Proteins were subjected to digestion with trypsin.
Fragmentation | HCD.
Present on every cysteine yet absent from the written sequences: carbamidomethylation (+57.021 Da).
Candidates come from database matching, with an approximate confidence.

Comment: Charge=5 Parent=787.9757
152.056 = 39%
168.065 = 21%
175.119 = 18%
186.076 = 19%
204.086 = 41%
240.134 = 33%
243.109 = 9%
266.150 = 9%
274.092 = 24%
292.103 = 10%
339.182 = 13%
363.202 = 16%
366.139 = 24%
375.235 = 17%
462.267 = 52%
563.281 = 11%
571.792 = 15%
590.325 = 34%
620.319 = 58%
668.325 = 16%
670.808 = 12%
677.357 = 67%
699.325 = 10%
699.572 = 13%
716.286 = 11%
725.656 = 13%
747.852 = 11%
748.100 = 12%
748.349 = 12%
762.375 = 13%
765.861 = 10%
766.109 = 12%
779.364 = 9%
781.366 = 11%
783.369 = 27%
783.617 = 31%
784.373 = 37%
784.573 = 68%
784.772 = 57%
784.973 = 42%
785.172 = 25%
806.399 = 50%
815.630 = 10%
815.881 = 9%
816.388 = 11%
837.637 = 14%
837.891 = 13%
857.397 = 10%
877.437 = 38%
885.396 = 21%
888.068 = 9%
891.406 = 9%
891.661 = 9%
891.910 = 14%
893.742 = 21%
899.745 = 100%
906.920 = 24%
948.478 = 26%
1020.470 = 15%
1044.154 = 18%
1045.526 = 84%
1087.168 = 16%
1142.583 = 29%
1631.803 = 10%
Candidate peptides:
#1 EKPKEVAENQQNQSSDPEEEKGSQPPPAAESQSSLR	90%
Mods: none | Chemical formula: C161H259N49O66 | Precursor mass error: +0.1 ppm | Intensity explained: 64% | Backbone bonds with an ion: 13 of 35 | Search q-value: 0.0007 | Order not shown by the fragments: E1-Q13, S14-D16, P17-Q24, S34-L35
Peaks accounted for: 175.119 is y(1) | 240.134 is b(2)-H2O | 243.109 is int. NQ | 266.150 is int. PPA | 339.182 is y(6)^2 | 363.202 is int. PPPA | 375.235 is y(3) | 462.267 is y(4) | 563.281 is y(11)-NH3^2 | 571.792 is y(11)^2 | 590.325 is y(5) | 620.319 is y(12)^2 | 677.357 is y(6) | 762.375 is b(13)^2 | 784.373 is prec-H2O^5 | 784.573 is prec-NH3^5 | 784.772 is prec-NH3^5 iso1 | 784.973 is prec-NH3^5 iso2 | 785.172 is prec-NH3^5 iso3 | 806.399 is y(7) | 877.437 is y(8) | 899.745 is b(24)^3 | 906.920 is b(16)^2 | 948.478 is y(9) | 1020.470 is b(28)^3 | 1044.154 is b(29)^3 | 1045.526 is y(10) | 1087.168 is b(30)^3 | 1142.583 is y(11)